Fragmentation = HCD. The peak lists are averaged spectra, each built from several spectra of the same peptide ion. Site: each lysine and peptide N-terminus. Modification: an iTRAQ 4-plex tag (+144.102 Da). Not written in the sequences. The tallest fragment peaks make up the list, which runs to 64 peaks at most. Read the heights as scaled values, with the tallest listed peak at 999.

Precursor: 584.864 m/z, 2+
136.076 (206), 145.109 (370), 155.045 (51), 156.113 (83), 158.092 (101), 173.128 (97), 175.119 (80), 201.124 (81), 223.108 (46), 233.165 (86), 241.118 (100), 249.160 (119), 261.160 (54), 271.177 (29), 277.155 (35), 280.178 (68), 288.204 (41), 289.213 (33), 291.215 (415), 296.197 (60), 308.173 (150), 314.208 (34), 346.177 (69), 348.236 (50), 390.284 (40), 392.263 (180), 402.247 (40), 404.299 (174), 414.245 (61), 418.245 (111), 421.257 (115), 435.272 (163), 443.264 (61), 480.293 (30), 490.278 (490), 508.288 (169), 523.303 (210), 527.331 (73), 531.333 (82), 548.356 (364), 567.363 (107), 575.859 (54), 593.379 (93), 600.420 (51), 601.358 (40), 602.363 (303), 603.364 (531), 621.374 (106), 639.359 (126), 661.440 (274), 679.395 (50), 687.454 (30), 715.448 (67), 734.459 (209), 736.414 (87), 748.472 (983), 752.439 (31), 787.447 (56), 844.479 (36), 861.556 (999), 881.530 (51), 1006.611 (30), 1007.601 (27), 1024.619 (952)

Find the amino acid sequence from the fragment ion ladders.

Precursor (2+) at m/z 584.864: neutral mass 1167.713 Da.

y ions: C-terminus first, starting mass water plus a proton (19.018):
y1 175.119: +156.101 = R
y2 288.204: +113.085 = L/I
y3 435.272: +147.068 = F
y4 548.356: +113.084 = L/I
y5 661.440: +113.084 = L/I
y6 748.472: +87.032 = S
y7 861.556: +113.084 = L/I
From the final y ion to the full peptide (MH+): 307.16 = Y with the terminal +144.10

b ions read from the N-terminal end; the starting point is a proton (1.007):
b1 308.173: +307.166 = Y with the terminal +144.10
b2 421.257: +113.084 = L/I
b3 508.288: +87.031 = S
b4 621.374: +113.086 = L/I
b5 734.459: +113.085 = L/I
b6 881.530: +147.071 = F
The last b ion falls 269.18 short of MH+ minus water, which corresponds to a gap that fits L/I + R (order open)

Match = YISILFLR, mass (calc.) = 1167.714 Da. Note that the steps do not separate L from I.

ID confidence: very strong, 99%
Ions assigned: imm. Y at 136.08; whole tag at 145.11; y1-NH3 at 158.09; internal IS-CO at 173.13; y1 at 175.12; internal IS at 201.12; internal LF-CO at 233.17; internal LF at 261.16; y2-NH3 at 271.18; a1 at 280.18; y2 at 288.20; internal ISI-H2O at 296.20; b1 at 308.17; internal ISI at 314.21; y3-NH3 at 418.25; b2 at 421.26; y3 at 435.27; a3 at 480.29; b3-H2O at 490.28; b3 at 508.29; y4-NH3 at 531.33; y4 at 548.36; p-H2O(2+) at 575.86; a4 at 593.38; b4-H2O at 603.36; b4 at 621.37; y5 at 661.44; b5 at 734.46; y6 at 748.47; y7 at 861.56; b6 at 881.53